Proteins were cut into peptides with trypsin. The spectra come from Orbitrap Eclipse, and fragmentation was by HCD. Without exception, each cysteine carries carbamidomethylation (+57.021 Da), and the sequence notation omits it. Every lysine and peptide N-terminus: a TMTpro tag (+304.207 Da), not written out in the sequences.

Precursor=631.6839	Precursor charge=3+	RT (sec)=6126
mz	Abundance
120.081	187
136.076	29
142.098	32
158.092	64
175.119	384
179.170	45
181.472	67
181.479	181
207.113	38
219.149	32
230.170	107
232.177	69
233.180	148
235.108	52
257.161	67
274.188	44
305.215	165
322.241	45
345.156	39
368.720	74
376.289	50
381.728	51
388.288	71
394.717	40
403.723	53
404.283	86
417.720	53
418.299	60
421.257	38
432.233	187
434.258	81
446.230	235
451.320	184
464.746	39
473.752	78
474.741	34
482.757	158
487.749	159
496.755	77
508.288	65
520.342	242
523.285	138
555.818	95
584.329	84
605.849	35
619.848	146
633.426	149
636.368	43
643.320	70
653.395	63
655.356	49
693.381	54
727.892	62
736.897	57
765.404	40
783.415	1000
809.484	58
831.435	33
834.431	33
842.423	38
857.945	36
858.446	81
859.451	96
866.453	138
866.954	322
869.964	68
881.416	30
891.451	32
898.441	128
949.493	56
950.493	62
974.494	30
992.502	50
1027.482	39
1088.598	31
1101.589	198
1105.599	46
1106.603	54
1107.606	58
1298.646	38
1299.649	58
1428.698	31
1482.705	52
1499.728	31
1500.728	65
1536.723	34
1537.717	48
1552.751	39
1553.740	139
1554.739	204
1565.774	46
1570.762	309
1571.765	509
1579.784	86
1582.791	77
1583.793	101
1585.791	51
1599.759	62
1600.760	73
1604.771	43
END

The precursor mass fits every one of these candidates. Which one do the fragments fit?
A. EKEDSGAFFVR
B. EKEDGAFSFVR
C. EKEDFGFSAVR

B
Matches (b and y ions) = 9 for A, 14 for B and 7 for C.

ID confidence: 99%
Assigned peaks: 783.415 y7, 175.119 y1, 120.081 imm. F, 305.215 tag ion, 619.848 b6 2+, 898.441 y8, 555.818 b4 2+, 584.329 b5 2+, 434.258 b1, 257.161 y2-NH3, 508.288 y4, 158.092 y1-NH3, 727.892 b8-H2O 2+, 736.897 b8 2+, 693.381 b7 2+, 655.356 y5, 274.188 y2, 765.404 y7-H2O, 1027.482 y9, 421.257 y3, 881.416 y8-NH3